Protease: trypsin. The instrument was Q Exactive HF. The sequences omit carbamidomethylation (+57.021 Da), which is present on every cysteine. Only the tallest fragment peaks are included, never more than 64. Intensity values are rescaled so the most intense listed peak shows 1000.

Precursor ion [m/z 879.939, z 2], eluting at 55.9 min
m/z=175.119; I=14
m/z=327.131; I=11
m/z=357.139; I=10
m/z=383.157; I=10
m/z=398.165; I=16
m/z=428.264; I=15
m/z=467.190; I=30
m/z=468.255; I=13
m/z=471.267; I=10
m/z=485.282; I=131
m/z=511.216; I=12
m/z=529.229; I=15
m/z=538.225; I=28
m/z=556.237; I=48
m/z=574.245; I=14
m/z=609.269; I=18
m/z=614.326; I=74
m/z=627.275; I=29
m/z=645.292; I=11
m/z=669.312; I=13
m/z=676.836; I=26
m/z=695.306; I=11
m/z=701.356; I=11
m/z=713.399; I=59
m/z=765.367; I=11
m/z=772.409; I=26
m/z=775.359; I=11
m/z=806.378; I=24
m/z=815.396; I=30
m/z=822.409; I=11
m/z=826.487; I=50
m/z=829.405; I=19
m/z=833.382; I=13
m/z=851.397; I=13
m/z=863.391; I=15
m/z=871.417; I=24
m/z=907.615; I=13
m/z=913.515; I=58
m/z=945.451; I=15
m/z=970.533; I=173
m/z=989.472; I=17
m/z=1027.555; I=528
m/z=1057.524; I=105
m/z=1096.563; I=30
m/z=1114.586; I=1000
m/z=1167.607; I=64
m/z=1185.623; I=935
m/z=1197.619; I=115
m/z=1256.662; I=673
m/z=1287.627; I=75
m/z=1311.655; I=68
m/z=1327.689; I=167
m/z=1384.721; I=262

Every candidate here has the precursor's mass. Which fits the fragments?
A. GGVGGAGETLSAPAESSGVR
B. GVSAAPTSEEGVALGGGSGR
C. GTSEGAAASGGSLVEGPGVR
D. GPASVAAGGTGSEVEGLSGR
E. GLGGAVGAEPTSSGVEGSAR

(C)
Matched b and y ions: 1 for A, 1 for B, 16 for C, 1 for D and 1 for E.

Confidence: secure
Peaks accounted for: 175.119 -> y1; 428.264 -> y4; 485.282 -> y5; 614.326 -> y6; 713.399 -> y7; 826.487 -> y8; 913.515 -> y9; 970.533 -> y10; 1027.555 -> y11; 1114.586 -> y12; 1185.623 -> y13; 1256.662 -> y14; 1327.689 -> y15; 1384.721 -> y16; 574.245 -> b7; 645.292 -> b8; 468.255 -> y5-NH3; 1096.563 -> y12-H2O; 1167.607 -> y13-H2O; 357.139 -> b4-H2O; 556.237 -> b7-H2O; 627.275 -> b8-H2O; 871.417 -> parent-NH3++